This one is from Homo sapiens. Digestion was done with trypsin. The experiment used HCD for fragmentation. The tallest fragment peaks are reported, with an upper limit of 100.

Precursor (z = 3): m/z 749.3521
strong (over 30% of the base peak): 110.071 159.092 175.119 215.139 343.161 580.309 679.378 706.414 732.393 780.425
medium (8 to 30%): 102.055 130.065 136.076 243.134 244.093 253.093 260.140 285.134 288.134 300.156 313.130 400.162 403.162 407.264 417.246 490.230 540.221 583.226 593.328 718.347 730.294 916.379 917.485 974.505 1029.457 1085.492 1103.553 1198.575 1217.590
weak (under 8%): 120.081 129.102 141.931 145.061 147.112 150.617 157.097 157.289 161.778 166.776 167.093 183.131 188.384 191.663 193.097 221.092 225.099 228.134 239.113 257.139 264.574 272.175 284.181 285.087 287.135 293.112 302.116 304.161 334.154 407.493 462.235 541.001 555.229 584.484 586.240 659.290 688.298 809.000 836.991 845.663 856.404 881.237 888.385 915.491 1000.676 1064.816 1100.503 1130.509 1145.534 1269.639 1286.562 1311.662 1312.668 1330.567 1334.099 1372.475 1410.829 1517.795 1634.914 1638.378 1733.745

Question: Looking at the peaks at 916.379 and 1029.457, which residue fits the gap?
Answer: The distance between the peaks is 113.078, which fits the residue mass of leucine or isoleucine (L/I), 113.084.

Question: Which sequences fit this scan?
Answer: [Carbamyl]-TWDHFWLNEGHTVYLER, 99%

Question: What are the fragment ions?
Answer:
175.12: y1
304.16: y2
417.25: y3
580.31: y4
679.38: y5
780.43: y6
917.49: y7
974.51: y8
1103.55: y9
1217.59: y10
145.06: b1
583.23: b4
730.29: b5
916.38: b6
1029.46: b7
287.14: y2-NH3
1312.67: y11-H2O
313.13: b2-H2O
555.23: a4
888.39: a6
215.14: LE-CO internal
225.10: DH-CO internal
228.13: LN internal
239.11: HT internal
243.13: LE internal
244.09: NE internal
253.09: DH internal
257.14: HF-CO internal
285.13: HF internal
302.12: WD internal
334.15: FW internal
400.16: DHF internal
586.24: WDHF internal
102.06: Imm-E
110.07: Imm-H
120.08: Imm-F
136.08: Imm-Y
159.09: Imm-W

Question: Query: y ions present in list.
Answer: y1, y2, y3, y4, y5, y6, y7, y8, y9 and y10.

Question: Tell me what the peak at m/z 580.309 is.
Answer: The ion y4 gives the peak at m/z 580.309; it corresponds to the last 4 residues (YLER), charge 1+.

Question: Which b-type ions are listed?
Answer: b1, b4, b5, b6 and b7.